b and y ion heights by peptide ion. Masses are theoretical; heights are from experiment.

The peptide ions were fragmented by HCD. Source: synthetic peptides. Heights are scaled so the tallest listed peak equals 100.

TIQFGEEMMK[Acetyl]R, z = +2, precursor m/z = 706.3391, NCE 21
175.12 7 y1
215.14 19 b2
343.20 35 b3
345.22 6 y2
461.71 2 y7++
476.26 9 y3
490.27 10 b4
535.24 2 y8++
547.29 3 b5
599.27 100 y9++
607.31 12 y4
655.82 3 y10++
676.33 4 b6
736.35 14 y5
805.37 3 b7
865.39 9 y6
922.41 42 y7
936.41 3 b8
1067.45 2 b9
1069.48 54 y8
1197.54 29 y9
1237.56 3 b10

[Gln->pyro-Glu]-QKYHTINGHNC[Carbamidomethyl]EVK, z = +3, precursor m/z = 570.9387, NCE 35
147.11 100 y1
240.13 32 b2
246.18 57 y2
321.16 10 b5++
393.68 11 y6++
403.20 27 b3
479.21 19 y8++
535.25 17 y4
540.26 28 b4
586.28 22 y10++
588.78 33 b10++
641.30 16 b5
649.30 50 y5
654.81 40 y11++
668.80 31 b11++
733.32 68 b12++
736.34 23 y12++
782.85 13 b13++
786.36 17 y6
843.38 15 y7
925.45 11 b8
957.42 25 y8
1171.55 14 y10

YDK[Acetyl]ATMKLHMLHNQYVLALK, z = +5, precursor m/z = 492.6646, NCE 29
147.11 50 y1
222.66 4 y4++
260.20 44 y2
279.10 11 b2
331.23 57 y3
377.53 2 b9+++
444.32 98 y4
449.20 20 b3
504.59 15 b12+++
520.24 7 b4
542.60 42 b13+++
543.39 34 y5
565.79 7 b9++
570.00 2 y14+++
585.29 100 b14+++
613.68 3 y15+++
631.31 8 b10++
639.64 12 b15+++
647.36 12 y16+++
665.37 14 y11++
671.04 21 y17+++
687.85 3 b11++
706.45 19 y6
733.90 5 y12++
756.38 15 b12++
813.40 29 b13++
877.43 18 b14++
948.55 5 y8
958.96 6 b15++

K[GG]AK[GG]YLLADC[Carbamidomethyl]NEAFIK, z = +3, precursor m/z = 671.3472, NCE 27
147.11 20 y1
260.20 12 y2
314.18 9 b2
407.27 13 y3
416.74 16 b5++
441.21 10 y7++
473.28 20 b6++
478.30 15 y4
498.73 8 y8++
508.80 10 b7++
534.24 9 y9++
556.32 10 b3
566.31 7 b8++
590.79 7 y10++
607.34 11 y5
646.33 3 b9++
647.33 3 y11++
719.38 19 b4
721.39 24 y6
767.87 2 b11++
803.39 4 b12++
832.47 60 b5
849.93 5 y13++
876.92 3 b13++
881.42 37 y7
945.55 24 b6
996.45 83 y8
1016.59 11 b7
1067.48 100 y9
1131.62 4 b8
1180.57 29 y10

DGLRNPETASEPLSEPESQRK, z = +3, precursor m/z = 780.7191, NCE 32
147.11 4 y1
286.14 3 b3
303.21 2 y2
372.70 30 y6++
391.69 6 b7++
431.27 3 y3
442.22 14 b8++
477.74 10 b9++
480.74 11 y8++
518.30 12 y4
521.25 7 b10++
556.28 13 b5
585.81 56 y10++
634.30 6 b12++
647.35 5 y5
650.33 2 y11++
653.34 2 b6
693.85 3 y12++
744.40 100 y6
782.38 23 b7
873.44 20 y7
883.43 14 b8
954.46 23 b9
960.47 59 y8
1041.50 14 b10
1073.56 17 y9
1097.52 2 b20++
1299.65 4 y11
1380.68 3 b13
1386.69 4 y12
1457.72 2 y13
1596.75 5 b15

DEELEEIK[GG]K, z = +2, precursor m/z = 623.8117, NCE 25
147.11 17 y1
245.08 61 b2
374.12 87 b3
389.25 27 y2
487.20 23 b4
501.78 20 y7++
502.33 22 y3
566.30 8 y8++
616.25 14 b5
631.38 43 y4
745.29 15 b6
760.42 100 y5
858.37 9 b7
873.50 67 y6
1002.55 48 y7
1100.51 13 b8

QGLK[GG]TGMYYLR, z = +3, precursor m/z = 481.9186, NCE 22
175.12 5 y1
226.14 5 y3++
288.20 16 y2
299.17 4 b3
307.67 33 y4++
350.19 2 b6++
373.19 7 y5++
415.71 10 b7++
451.27 62 y3
497.24 3 b8++
573.29 7 y8++
614.33 100 y4
629.83 4 y9++
642.36 4 b5
658.34 5 y10++
699.38 5 b6
745.37 16 y5
802.39 20 y6
830.42 8 b7
903.44 5 y7

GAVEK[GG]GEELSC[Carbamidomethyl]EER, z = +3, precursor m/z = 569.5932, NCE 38
129.07 9 b2
175.12 20 y1
228.13 9 b3
297.12 2 y4++
300.16 4 b5++
304.16 22 y2
340.64 2 y5++
357.18 3 b4
433.20 17 y3
593.23 40 y4
599.31 3 b5
675.80 3 y10++
680.27 100 y5
785.38 5 b7
793.35 32 y6
914.42 6 b8
922.39 21 y7
1051.44 7 y8
1108.46 34 y9
1350.60 2 y10

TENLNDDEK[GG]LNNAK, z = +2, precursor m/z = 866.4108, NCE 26
147.11 11 y1
218.15 14 y2
231.10 36 b2
332.19 17 y3
345.14 70 b3
446.24 49 y4
458.22 25 b4
559.32 38 y5
572.27 11 b5
637.80 12 y10++
687.29 11 b6
694.34 22 y11++
751.37 100 y12++
793.36 7 b13++
801.46 22 y6
802.32 5 b7
815.89 9 y13++
930.50 19 y7
1045.53 33 y8
1160.55 52 y9
1173.50 11 b9
1274.60 96 y10
1286.59 15 b10
1387.68 23 y11
1400.63 4 b11
1501.72 12 y12
1514.67 3 b12

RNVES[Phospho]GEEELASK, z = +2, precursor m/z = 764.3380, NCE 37
147.11 58 y1
234.14 100 y2
271.15 13 b2
305.18 57 y3
370.22 19 b3
418.27 22 y4
499.26 31 b4
547.31 13 y5
852.32 15 b7
981.37 15 b8
1110.41 46 b9

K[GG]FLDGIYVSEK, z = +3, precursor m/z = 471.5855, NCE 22
147.11 3 y1
231.63 4 y4++
276.16 2 y2
313.16 38 y5++
338.18 1 b5++
363.19 27 y3
369.71 2 y6++
390.21 7 b2
394.72 2 b6++
398.22 1 y7++
462.26 42 y4
476.25 2 b7++
503.30 3 b3
618.32 5 b4
625.32 100 y5
675.35 65 b5
738.40 2 y6
788.43 41 b6
795.42 4 y7
910.45 7 y8
951.49 8 b7

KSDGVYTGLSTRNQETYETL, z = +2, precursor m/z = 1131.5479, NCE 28
216.13 3 b2
233.15 7 y2
331.16 42 b3
362.19 3 y3
388.18 3 b4
487.25 30 b5
626.30 3 y5
650.31 21 b6
751.36 12 b7
754.38 3 b14++
808.38 6 b8
818.90 21 b15++
869.42 33 b16++
921.47 12 b9
950.96 47 b17++
1008.50 4 b10
1015.48 100 b18++
1066.00 70 b19++
1067.50 6 y19++
1153.55 3 y9
1254.60 5 y10
1265.65 4 b12
1341.63 11 y11
1511.73 6 y13
1612.78 4 y14

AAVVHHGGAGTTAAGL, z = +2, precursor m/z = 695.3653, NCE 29
132.10 13 y1
143.08 9 b2
189.12 30 y2
242.15 19 b3
260.16 17 y3
331.20 7 y4
341.22 4 b4
400.71 3 b9++
429.22 7 b10++
432.25 4 y5
478.28 9 b5
479.75 22 b11++
530.27 72 b12++
565.79 100 b13++
574.79 3 y13++
601.31 77 b14++
615.34 12 b6
624.33 3 y14++
629.82 41 b15++
672.36 6 b7
729.38 4 b8
800.42 9 b9
857.44 7 b10
912.45 3 y11
958.49 7 b11
1049.51 7 y12
1059.53 7 b12
1130.57 10 b13
1148.58 3 y13
1201.61 6 b14
1258.63 3 b15

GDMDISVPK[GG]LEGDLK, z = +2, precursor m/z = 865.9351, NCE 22
147.11 1 y1
260.20 5 y2
304.10 1 b3
419.12 13 b4
432.25 4 y4
507.28 3 y8++
532.21 17 b5
561.29 4 y5
600.34 1 y10++
619.24 9 b6
656.88 4 y11++
674.37 4 y6
714.39 3 y12++
718.31 15 b7
779.91 6 y13++
837.42 2 y14++
916.51 2 y7
1013.56 100 y8
1057.50 1 b9
1112.63 13 y9
1170.58 1 b10
1199.66 35 y10
1299.62 2 b11
1312.75 3 y11
1427.77 1 y12
1471.67 2 b13